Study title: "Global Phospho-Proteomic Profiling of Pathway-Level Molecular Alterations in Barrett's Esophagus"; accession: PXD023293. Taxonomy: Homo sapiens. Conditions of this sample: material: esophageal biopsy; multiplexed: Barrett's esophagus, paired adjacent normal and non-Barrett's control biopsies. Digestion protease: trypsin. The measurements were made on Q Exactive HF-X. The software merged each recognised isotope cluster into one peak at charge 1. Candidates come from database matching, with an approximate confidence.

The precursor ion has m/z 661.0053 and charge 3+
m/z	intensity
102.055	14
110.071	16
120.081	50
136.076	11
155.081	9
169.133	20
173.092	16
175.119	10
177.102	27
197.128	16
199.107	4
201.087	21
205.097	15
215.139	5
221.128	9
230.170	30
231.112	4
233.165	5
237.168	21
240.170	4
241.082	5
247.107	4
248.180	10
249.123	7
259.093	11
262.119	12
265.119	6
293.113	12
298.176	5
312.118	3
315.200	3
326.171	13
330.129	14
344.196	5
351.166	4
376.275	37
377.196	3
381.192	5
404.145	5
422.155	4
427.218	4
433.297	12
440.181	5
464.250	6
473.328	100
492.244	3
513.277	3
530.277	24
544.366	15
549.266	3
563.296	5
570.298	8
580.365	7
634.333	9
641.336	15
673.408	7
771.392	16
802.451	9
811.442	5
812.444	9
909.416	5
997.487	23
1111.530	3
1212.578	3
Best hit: AEEYEFLTPVEEAPK[TMT6plex] 99%
Mods: a TMT 6/10/11-plex tag on K15; Elemental formula: C88[13C]4H138N17[15N]O30; Theoretical neutral mass: 1979.9931 Da; Precursor error: +0.5 ppm; Share of listed intensity explained: 50%; Bonds covered: 7 of 14; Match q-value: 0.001
Peak identities: y_2 473.328, imm. F 120.081, y_1 376.275, whole tag 230.170, b_2 201.087, y_2^2 237.168, a_2 173.092, y_3 544.366, b_3 330.129, imm. E 102.055, internal-PVE 326.171, imm. Y 136.076, y_5 802.451, y_4 673.408, internal-EEY-H2O 404.145, internal-YEF 440.181, internal-TPV 298.176, internal-EEY 422.155, internal-TPVE 427.218, b_3-H2O 312.118